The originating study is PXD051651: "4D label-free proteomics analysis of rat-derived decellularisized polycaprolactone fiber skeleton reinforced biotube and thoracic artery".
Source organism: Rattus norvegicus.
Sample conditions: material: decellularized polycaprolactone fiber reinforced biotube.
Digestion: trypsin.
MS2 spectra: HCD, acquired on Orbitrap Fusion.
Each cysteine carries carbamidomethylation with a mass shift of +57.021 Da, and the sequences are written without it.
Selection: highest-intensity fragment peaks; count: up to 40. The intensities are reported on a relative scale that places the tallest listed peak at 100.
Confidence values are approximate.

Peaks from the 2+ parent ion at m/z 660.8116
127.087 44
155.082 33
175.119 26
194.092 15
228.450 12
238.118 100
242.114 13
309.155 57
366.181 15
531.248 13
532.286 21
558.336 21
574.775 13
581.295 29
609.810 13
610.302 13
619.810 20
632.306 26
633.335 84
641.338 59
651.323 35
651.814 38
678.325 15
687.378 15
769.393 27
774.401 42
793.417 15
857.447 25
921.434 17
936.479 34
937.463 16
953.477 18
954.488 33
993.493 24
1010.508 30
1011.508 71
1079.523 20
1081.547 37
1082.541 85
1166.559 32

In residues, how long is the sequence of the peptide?
Residues: 13.

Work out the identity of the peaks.
175.119 is y1 +R | 558.336 is y5 | 687.378 is y6 +E | 774.401 is y7 +S | 921.434 is y8 +M[Oxidation] | 1079.523 is y10 +GT | 1166.559 is y11 +S | 632.306 is y12^2 +P | 155.082 is b2 +GP | 242.114 is b3 +S | 857.447 is y8-CH4SO | 531.248 is y10-H2O^2 | 574.775 is y11-H2O^2 | 127.087 is a2 | 651.814 is precursor-H2O^2

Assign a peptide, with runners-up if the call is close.
GPSGTM[Oxidation]SEAQLAR (prob. 99%)